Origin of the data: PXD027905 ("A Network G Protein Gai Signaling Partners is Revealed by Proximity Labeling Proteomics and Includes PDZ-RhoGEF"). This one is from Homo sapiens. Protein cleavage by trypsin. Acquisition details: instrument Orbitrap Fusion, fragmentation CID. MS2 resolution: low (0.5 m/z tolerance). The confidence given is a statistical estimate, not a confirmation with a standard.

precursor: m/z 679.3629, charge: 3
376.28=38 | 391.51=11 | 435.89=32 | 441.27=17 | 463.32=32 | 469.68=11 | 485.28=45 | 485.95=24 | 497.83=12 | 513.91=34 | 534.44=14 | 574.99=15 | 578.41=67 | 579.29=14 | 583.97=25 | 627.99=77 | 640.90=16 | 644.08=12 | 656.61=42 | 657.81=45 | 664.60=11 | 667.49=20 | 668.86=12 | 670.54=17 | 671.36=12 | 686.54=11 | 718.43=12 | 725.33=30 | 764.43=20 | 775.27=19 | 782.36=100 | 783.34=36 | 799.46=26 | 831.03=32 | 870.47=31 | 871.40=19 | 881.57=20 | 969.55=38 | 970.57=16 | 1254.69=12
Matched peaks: {"y1": 376.28, "y2": 463.32, "y4": 725.33, "y5": 782.36, "y6": 881.57, "y6²⁺": 441.27, "y8²⁺": 534.44, "y9²⁺": 583.97, "b6": 799.46, "b7": 870.47, "b7²⁺": 435.89, "b8": 969.55, "b8²⁺": 485.28, "b9²⁺": 513.91, "b11": 1254.69, "b11²⁺": 627.99, "b12²⁺": 656.61, "b15²⁺": 831.03, "y5-H2O": 764.43, "y9-H2O²⁺": 574.99, "y3 or b10²⁺": 578.41, "y5 iso1": 783.34, "b7 iso1": 871.40, "b8 iso1": 970.57}
Possible peptides: {"[TMT6plex]-DGNLGLAVGEVGM[Oxidation]DSK[TMT6plex]": "near certain"}
Modifications: a TMT 6/10/11-plex tag on the N-terminus, oxidation on M13 and a TMT 6/10/11-plex tag on K16
Calculated monoisotopic mass: 2035.0662 Da
Error: +0.4 ppm
Bonds covered: 9 of 15
Source protein: Protein AHNAK2 (AHNAK2, Q8IVF2)
Residues the ladder does not order: D1-L6, M13-D14